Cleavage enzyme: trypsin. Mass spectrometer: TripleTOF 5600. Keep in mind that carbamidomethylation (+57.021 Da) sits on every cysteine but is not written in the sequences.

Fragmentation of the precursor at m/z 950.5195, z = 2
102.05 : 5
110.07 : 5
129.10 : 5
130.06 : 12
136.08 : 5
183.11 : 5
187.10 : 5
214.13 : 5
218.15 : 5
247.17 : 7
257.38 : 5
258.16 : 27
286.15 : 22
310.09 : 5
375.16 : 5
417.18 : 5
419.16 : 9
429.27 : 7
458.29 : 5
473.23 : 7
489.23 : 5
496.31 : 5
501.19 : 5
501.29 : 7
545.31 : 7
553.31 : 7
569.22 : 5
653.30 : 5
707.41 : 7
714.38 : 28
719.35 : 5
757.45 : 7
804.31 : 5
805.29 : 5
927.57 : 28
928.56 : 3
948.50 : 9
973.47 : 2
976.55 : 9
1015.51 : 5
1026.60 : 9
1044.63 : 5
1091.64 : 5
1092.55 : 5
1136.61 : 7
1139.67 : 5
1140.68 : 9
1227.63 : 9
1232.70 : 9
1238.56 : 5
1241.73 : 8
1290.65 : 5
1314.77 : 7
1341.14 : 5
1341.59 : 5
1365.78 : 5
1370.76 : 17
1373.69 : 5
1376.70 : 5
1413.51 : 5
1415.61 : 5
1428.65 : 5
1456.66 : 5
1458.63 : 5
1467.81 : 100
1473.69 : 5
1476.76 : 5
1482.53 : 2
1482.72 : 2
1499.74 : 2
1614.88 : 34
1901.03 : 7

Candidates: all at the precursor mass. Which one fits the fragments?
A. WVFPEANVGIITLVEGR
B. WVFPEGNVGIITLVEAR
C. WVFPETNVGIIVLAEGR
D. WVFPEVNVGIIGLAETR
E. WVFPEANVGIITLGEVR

C, which is WVFPETNVGIIVLAEGR. Counting the matched b and y ions gives 5 for A, 5 for B, 10 for C, 5 for D and 5 for E.

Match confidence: very high, 99%
Peak identities: 545.31 (y5), 757.45 (y7), 927.57 (y9), 1140.68 (y11), 1241.73 (y12), 1370.76 (y13), 1467.81 (y14), 1614.88 (y15), 286.15 (b2), 973.47 (b8), 214.13 (y2-H2O), 258.16 (a2)